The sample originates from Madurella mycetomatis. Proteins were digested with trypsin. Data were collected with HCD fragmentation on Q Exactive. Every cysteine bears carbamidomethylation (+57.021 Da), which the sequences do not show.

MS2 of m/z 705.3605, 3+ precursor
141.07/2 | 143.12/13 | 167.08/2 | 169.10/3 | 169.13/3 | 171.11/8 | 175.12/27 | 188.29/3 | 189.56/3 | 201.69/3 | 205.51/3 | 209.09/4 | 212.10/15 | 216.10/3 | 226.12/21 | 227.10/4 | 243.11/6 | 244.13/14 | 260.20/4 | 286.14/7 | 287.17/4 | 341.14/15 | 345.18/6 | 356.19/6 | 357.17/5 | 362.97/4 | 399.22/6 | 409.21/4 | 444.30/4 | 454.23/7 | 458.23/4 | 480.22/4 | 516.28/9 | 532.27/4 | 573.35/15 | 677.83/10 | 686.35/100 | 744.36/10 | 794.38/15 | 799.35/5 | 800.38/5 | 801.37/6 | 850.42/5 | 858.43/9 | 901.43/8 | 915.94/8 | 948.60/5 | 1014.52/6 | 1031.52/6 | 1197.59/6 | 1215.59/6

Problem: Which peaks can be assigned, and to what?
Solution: 143.12 a2+, 171.11 b2+, 175.12 y1+, 212.10 internal PN, 244.13 internal DK, 286.14 internal GID, 287.17 y4++, 341.14 internal PNE, 345.18 internal DKT, 357.17 internal NEL, 399.22 b4+, 409.21 y6++, 444.30 y3+, 454.23 internal PNEL, 458.23 internal NELT, 516.28 y8++, 573.35 y4+, 677.83 y11-NH3++, 686.35 y11++, 794.38 y13++, 858.43 y14++, 901.43 y7-NH3+, 915.94 y15++, 1014.52 y8-NH3+

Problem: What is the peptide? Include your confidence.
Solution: LGIDKTDPNELTEDEIRR, probability 0.99

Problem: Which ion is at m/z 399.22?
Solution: For m/z 399.22, the assignment is b4+: the first 4 residues (LGID), charge 1+.

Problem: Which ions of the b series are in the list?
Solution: b2 and b4.